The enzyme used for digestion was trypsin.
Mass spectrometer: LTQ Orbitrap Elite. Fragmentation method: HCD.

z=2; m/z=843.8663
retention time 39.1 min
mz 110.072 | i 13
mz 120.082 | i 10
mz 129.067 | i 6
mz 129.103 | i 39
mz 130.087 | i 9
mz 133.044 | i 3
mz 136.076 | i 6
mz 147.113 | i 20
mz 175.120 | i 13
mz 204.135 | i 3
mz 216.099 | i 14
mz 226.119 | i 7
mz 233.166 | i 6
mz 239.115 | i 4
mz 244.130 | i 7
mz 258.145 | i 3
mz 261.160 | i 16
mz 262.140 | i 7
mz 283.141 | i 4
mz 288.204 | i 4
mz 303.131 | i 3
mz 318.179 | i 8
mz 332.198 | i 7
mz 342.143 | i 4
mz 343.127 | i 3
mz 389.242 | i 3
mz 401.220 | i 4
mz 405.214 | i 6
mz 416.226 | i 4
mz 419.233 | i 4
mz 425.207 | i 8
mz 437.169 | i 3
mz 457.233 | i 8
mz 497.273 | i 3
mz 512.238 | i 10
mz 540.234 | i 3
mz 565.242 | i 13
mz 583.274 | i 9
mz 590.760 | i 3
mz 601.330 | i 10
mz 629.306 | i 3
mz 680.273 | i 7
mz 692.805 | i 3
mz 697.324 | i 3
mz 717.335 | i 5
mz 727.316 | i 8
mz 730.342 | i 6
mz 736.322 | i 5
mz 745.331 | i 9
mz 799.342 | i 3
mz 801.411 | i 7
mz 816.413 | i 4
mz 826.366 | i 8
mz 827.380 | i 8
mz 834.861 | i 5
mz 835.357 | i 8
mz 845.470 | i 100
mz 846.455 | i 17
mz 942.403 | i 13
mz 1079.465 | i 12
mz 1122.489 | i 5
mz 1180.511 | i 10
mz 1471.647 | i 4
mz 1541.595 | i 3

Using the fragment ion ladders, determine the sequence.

From precursor m/z 843.8663 and charge 2+, the neutral mass comes to 1685.718 Da.

y-ion series, C-terminus onward, starting at 19.018 (water plus a proton):
y1 147.113: +128.095 = K
y2 261.160: +114.047 = N
y3 318.179: +57.019 = G
y4 405.214: +87.035 = S
y5 565.242: +160.028 = C(+57.02)
y6 680.273: +115.031 = D
y8 942.403: +262.130 = a gap that could be V + Y
y9 1079.465: +137.062 = H
y10 1180.511: +101.046 = T
y? 1471.647: +291.136 = a gap that could be Q + Y
What remains between the final y ion and the whole peptide (MH+)? 215.08 = a gap that could be N + T, or Q + S

Start at 1.007 (a proton) and follow the b series from the N-terminus:
b2 216.099: +215.092 = a gap that could be N + T, or Q + S
b3 303.131: +87.032 = S
b? 745.331: +442.200 = an unassigned stretch
b? 1122.489: +377.158 = an unassigned stretch

From b 303.131, y 1180.511 and the neutral mass: 204.09 = a gap that could be F + G

These steps get as far as <gap 215.092>S<gap 204.09>TH<gap 262.130>DC[+57.0215]SGNK, leaving the gaps open.

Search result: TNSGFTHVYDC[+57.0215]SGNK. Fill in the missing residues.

- TN: calculated 215.091, observed 215.092
- GF: calculated 204.090, observed 204.09
- VY: calculated 262.132, observed 262.130
Whole peptide: calculated 1685.710 Da, measured 1685.718.

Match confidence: 99%
Ions assigned: 147.113 y1+, 261.160 y2+, 318.179 y3+, 405.214 y4+, 565.242 y5+, 680.273 y6+, 942.403 y8+, 1079.465 y9+, 540.234 y9++, 1180.511 y10+, 590.760 y10++, 692.805 y12++, 1471.647 y13+, 736.322 y13++, 216.099 b2+, 303.131 b3+, 745.331 b7+, 1122.489 b10+, 129.103 y1-H2O+, 130.087 y1-NH3+, 244.130 y2-NH3+, 342.143 b4-H2O+, 343.127 b4-NH3+, 727.316 b7-H2O+, 827.380 b8-NH3+, 717.335 a7+, 834.861 parent-H2O++, 835.357 parent-NH3++, 239.115 int TH, 110.072 H immonium, 120.082 F immonium, 133.044 C(cam) immonium, 136.076 Y immonium